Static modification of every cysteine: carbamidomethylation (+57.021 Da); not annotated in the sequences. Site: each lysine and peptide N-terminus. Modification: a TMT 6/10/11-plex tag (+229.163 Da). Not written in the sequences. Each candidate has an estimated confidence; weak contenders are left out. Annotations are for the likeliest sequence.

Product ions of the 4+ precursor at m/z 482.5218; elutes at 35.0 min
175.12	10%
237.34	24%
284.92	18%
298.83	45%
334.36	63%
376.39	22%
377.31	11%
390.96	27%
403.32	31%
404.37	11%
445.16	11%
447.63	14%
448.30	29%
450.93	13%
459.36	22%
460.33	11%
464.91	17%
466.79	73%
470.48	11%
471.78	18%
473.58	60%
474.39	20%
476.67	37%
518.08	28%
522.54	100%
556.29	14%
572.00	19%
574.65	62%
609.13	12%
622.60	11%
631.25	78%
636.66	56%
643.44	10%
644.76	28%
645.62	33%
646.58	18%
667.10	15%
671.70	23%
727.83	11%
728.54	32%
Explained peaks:
298.83	b3 2+
334.36	b4 2+
376.39	y1
390.96	b5 2+
447.63	b6 2+
459.36	b2
518.08	y6 2+ or b11 3+
574.65	y7 2+
631.25	y8 2+
Candidates:
* TQHAILYM(+15.99)NPHK (prob. 0.75)
* TQHAILYM(+15.99)NHPK (prob. 0.15)

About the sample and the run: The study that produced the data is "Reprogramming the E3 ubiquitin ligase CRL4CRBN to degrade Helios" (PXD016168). Source organism: Homo sapiens. Protein cleavage by trypsin. The mass spectrometer used was Orbitrap Fusion Lumos, with CID as the fragmentation method. Expect fragment mass errors of up to 0.5 m/z.